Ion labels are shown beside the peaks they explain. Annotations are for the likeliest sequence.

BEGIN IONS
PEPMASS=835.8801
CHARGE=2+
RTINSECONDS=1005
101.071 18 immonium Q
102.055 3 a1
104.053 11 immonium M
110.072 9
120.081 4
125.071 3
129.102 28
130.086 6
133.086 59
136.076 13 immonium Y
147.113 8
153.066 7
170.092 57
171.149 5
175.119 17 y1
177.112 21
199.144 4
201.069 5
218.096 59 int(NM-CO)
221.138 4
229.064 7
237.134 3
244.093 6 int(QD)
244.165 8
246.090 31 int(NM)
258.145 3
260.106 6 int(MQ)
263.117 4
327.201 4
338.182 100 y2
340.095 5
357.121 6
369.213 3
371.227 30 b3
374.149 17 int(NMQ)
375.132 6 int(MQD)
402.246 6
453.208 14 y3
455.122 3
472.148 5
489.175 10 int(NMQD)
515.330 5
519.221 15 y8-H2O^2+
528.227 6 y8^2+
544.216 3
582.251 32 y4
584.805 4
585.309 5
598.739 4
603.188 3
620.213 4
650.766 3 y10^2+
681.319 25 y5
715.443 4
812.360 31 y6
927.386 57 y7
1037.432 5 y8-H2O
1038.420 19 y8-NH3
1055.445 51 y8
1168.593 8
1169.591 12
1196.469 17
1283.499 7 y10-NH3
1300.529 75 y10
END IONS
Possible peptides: {"ELKNMQDMVEDYR": "confident"}
Theoretical neutral mass: 1669.7440 Da
Error: +1.0 ppm
Protein: Keratin, type II cytoskeletal 1 (KRT1, P04264)
Protein positions: 255-267
Protein's organism: Homo sapiens
Neutral mass: 1669.746 Da

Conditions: The origin of the sample is Homo sapiens. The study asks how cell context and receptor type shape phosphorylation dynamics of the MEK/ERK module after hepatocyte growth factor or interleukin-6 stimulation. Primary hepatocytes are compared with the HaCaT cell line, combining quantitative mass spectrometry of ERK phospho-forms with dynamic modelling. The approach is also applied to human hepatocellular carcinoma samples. MS2 fragmentation method: HCD.